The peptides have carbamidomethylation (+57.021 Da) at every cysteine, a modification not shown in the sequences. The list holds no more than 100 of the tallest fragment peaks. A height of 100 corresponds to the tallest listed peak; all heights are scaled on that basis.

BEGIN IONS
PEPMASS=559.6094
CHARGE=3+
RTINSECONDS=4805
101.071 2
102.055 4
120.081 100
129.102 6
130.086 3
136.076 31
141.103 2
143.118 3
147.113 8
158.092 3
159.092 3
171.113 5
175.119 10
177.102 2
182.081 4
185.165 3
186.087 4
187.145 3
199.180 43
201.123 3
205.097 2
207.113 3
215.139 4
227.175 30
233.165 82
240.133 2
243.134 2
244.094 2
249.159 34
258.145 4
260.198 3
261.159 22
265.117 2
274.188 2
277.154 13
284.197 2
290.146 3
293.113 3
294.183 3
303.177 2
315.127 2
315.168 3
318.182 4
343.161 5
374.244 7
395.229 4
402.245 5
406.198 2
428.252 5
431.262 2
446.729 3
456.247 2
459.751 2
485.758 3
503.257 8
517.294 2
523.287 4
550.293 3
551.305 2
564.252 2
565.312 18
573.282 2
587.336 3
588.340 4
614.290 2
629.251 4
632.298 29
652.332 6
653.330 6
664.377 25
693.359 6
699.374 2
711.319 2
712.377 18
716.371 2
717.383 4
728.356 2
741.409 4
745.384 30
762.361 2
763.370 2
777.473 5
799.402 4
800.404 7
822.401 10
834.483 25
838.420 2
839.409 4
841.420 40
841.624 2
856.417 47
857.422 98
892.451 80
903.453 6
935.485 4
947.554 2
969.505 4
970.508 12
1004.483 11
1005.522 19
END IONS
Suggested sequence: NAEANELLEFDNGIK
Probability correct: 90%
PTMs: none
Calculated mass: 1675.8053 Da
Precursor error: +0.6 ppm
Intensity explained: 15%
Observed mass: 1675.806 Da
Residues the ladder does not order: N1-A2, A4-E6, F10-D11, N12-G13
Peaks accounted for: y1 +K = 147.113; y2 +I = 260.198; y4 +NG = 431.262; y6 +FD = 693.359; y7 +E = 822.401; y8 +L = 935.485; b2 +NA = 186.087; b3 +E = 315.127; b6 +ANE = 629.251; y1-H2O = 129.102; y1-NH3 = 130.086; a2 = 158.092; immonium E = 102.055; immonium F = 120.081
Probably mixed in: FLGFEQTFK, 2+, precursor 558.79. Ions: b2 = 261.159; y2 = 294.183; b3 = 318.182; y3 = 395.229; y4 = 523.287; y5 = 652.332; y6 = 799.402; y7 = 856.417; y8 = 969.505

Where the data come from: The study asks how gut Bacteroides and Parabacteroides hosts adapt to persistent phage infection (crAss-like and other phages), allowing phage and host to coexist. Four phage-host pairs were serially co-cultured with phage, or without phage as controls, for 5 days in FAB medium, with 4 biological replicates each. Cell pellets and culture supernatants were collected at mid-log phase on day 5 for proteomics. The enzyme used for digestion was trypsin. The fragmentation method was HCD, and the measurements were made on Orbitrap Exploris 480.